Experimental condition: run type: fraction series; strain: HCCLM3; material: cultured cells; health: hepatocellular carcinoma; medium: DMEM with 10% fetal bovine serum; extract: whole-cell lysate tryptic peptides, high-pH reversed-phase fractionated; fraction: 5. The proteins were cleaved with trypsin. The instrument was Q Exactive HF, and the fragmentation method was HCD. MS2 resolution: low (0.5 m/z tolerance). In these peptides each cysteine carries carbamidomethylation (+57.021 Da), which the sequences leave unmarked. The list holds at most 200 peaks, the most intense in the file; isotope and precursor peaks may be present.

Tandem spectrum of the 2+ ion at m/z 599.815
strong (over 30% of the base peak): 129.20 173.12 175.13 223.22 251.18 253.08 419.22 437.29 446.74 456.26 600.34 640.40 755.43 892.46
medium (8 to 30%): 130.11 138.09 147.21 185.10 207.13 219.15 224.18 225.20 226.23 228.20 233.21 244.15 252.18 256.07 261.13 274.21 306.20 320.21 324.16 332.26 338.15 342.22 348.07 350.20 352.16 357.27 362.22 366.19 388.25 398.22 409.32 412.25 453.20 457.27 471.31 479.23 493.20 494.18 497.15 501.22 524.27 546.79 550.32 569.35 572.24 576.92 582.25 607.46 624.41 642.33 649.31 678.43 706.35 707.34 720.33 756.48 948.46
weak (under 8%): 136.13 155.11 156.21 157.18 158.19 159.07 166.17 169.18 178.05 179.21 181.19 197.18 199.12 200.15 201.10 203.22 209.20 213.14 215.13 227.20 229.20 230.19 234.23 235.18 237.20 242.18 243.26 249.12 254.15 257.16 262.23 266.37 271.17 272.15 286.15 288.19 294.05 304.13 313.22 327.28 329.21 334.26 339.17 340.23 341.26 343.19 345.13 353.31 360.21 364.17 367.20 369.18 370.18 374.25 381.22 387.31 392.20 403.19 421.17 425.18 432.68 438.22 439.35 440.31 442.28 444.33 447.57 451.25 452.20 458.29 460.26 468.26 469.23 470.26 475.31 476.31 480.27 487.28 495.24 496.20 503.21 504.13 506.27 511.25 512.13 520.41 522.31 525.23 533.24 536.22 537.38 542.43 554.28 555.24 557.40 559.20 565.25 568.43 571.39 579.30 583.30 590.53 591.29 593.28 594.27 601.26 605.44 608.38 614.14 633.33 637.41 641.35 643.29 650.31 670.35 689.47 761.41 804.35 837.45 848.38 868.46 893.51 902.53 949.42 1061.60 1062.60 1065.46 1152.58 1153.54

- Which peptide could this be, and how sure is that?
  - HLDIAGVMTNK (prob. 0.99)

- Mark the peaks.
  147.21  y_1+
261.13  y_2+
362.22  y_3+
493.20  y_4+
649.31  y_6+
720.33  y_7+
948.46  y_9+
1061.60  y_10+
251.18  b_2+
366.19  b_3+
479.23  b_4+
550.32  b_5+
607.46  b_6+
706.35  b_7+
837.45  b_8+
419.22  b_8++
129.20  y_1-H2O+
244.15  y_2-NH3+
233.21  b_2-H2O+
348.07  b_3-H2O+
223.22  a_2+
338.15  a_3+
480.27  b_4+ isotope
608.38  b_6+ isotope
650.31  y_6+ isotope
707.34  b_7+ isotope
949.42  y_9+ isotope
1062.60  y_10+ isotope

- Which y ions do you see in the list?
  y1, y2, y3, y4, y6, y7, y9 and y10.

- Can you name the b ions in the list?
  b2, b3, b4, b5, b6, b7 and b8.

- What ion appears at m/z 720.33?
  The ion observed at m/z 720.33 is y_7+. It represents the last 7 residues (AGVMTNK), charge 1+.

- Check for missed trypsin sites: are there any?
  Missed cleavages: none.